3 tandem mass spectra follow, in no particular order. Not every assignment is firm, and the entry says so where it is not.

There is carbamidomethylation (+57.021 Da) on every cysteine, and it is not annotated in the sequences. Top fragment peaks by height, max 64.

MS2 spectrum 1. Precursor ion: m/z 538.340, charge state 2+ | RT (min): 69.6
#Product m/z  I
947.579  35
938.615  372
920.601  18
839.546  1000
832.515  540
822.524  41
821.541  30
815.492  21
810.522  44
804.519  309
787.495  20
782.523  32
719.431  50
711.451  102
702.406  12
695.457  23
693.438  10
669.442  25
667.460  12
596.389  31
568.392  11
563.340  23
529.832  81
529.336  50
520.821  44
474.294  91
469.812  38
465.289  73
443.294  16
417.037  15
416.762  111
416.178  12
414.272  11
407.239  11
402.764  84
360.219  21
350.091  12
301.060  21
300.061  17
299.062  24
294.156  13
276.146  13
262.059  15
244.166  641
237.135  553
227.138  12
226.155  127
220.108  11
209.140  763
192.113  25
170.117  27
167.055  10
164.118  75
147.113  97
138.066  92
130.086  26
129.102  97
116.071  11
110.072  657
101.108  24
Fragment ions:
| m/z | ion |
|---|---|
| 101.11 | imm K |
| 110.07 | imm H |
| 129.10 | y1-H2O |
| 130.09 | y1-NH3 |
| 147.11 | y1 |
| 209.14 | a2 |
| 226.16 | y2-H2O |
| 227.14 | y2-NH3 |
| 237.14 | b2 |
| 244.17 | y2 |
| 276.15 | b3-H2O |
| 294.16 | b3 |
| 360.22 | b7++ |
| 407.24 | b4 |
| 414.27 | y4 |
| 416.76 | b8++ |
| 465.29 | b9++ |
| 469.81 | y9++ |
| 529.34 | precursor-H2O++ |
| 529.83 | precursor-NH3++ |
| 563.34 | b5 |
| 669.44 | y6 |
| 702.41 | b7-NH3 |
| 719.43 | b7 |
| 782.52 | y7 |
| 804.52 | a8 |
| 815.49 | b8-NH3 |
| 822.52 | y8-NH3 |
| 832.52 | b8 |
| 839.55 | y8 |
| 938.62 | y9 |
Interpretation: HVGLRVGIPK
Confidence in the match: confident

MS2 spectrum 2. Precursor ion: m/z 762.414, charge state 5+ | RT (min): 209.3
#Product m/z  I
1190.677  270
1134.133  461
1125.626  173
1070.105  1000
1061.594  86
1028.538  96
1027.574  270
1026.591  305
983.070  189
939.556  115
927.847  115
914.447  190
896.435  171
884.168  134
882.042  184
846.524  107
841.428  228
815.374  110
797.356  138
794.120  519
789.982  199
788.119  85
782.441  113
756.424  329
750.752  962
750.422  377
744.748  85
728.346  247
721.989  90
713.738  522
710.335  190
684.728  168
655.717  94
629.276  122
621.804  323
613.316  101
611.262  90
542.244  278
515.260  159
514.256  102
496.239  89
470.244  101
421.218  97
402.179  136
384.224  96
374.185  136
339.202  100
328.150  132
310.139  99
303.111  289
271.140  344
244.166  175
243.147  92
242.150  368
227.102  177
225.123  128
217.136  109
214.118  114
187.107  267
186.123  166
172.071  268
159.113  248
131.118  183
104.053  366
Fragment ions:
| m/z | ion |
|---|---|
| 104.05 | imm M |
| 159.11 | a2 |
| 172.07 | internal-GN |
| 186.12 | internal-NV-CO |
| 187.11 | b2 |
| 214.12 | internal-NV |
| 227.10 | internal-PE |
| 242.15 | internal-LQ |
| 244.17 | y2 |
| 271.14 | internal-GNV |
| 303.11 | internal-MGN |
| 310.14 | internal-PET-H2O |
| 328.15 | internal-PET |
| 384.22 | internal-GNVL |
| 402.18 | internal-MGNV |
| 496.24 | b5-H2O |
| 542.24 | internal-PETVD |
| 613.32 | b6 |
| 629.28 | internal-PETVDS |
| 655.72 | y18+++ |
| 684.73 | y19+++ |
| 710.34 | b7-H2O |
| 713.74 | y20+++ |
| 728.35 | b7 |
| 756.42 | y21+++ |
| 789.98 | y14++ |
| 794.12 | y22+++ |
| 815.37 | b8 |
| 846.52 | y15++ |
| 882.04 | y16++ |
| 884.17 | y25+++ |
| 896.44 | b9-H2O |
| 914.45 | b9 |
| 927.85 | y26+++ |
| 939.56 | y17++ |
| 983.07 | y18++ |
| 1026.59 | y19++ |
| 1027.57 | y29+++ |
| 1061.59 | y20-NH3++ |
| 1070.11 | y20++ |
| 1125.63 | y21-NH3++ |
| 1134.13 | y21++ |
| 1190.68 | y22++ |
Interpretation: VSPETVDSVIMGNVLQSSSDAIYLARHVGLRVGIPK
Confidence in the match: confident

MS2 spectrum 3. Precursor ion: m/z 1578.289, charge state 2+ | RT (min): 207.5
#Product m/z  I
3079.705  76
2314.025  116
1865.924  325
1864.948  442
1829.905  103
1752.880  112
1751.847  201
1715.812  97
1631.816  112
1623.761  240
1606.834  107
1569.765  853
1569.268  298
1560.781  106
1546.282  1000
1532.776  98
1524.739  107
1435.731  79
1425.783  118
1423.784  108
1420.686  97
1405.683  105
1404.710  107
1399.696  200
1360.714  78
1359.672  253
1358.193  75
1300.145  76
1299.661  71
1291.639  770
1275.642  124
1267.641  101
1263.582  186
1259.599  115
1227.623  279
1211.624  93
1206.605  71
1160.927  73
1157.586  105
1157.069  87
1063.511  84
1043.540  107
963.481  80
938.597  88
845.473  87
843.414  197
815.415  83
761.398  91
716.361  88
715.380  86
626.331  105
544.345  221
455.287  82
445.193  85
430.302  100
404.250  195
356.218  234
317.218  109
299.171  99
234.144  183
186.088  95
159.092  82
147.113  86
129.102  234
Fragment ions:
| m/z | ion |
|---|---|
| 129.10 | y1-H2O |
| 147.11 | y1 |
| 159.09 | imm W |
| 299.17 | internal-NLA |
| 317.22 | y3 |
| 430.30 | y4 |
| 445.19 | b4 |
| 544.35 | y5 |
| 843.41 | b7 |
| 845.47 | y8 |
| 1043.54 | b9 |
| 1157.07 | y21++ |
| 1206.61 | b21++ |
| 1259.60 | b11 |
| 1291.64 | y12 |
| 1299.66 | y23++ |
| 1399.70 | y25++ |
| 1404.71 | y13 |
| 1524.74 | b13 |
| 1532.78 | y14 |
| 1546.28 | precursor-CH4SO++ |
| 1569.27 | precursor-H2O++ |
| 1569.77 | precursor-NH3++ |
| 1751.85 | b15 |
| 1864.95 | b16 |
Interpretation: LEDSLWVSLTDQHVQLPMAM[+15.9949]TAENLAVK
Confidence in the match: possible
Also possible: LEDSLWVSLTDQHVQLPM[+15.9949]AMTAENLAVK - unlikely
Too few site-determining ions to place the modification firmly.

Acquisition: The sample is from Homo sapiens. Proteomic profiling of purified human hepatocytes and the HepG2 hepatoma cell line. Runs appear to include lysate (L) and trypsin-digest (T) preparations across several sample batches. Conditions of this sample: method: Q Exactive, LC-MS/MS. Protein cleavage by trypsin. MS/MS fragmentation: HCD.